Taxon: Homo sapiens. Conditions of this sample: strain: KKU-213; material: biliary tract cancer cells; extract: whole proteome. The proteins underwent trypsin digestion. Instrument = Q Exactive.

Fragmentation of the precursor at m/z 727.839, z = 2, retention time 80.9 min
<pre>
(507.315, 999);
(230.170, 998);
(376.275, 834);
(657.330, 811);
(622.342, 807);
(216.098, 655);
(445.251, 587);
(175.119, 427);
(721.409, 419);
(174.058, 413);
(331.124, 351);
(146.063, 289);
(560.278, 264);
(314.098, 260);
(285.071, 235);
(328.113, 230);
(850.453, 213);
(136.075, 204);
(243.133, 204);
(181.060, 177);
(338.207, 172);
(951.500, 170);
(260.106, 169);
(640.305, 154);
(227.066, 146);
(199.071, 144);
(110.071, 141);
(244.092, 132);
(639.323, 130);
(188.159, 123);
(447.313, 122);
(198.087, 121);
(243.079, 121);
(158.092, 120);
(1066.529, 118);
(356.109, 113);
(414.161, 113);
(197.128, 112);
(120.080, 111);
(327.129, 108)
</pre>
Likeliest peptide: [Acetyl]-MSQDTEVDMK[TMT6plex] (very high)
Chemical formula: C56[13C]4H100N13[15N]O23S2
Share of listed intensity explained: 48%
Organism: Homo sapiens
Ions assigned: 376.275 [y(1)] | 507.315 [y(2)] | 622.342 [y(3)] | 721.409 [y(4)] | 850.453 [y(5)] | 951.500 [y(6)] | 1066.529 [y(7)] | 174.058 [b(1)] | 243.079 [b(2)-H2O] | 146.063 [a(1)] | 331.124 [int SQD] | 230.170 [cleaved tag]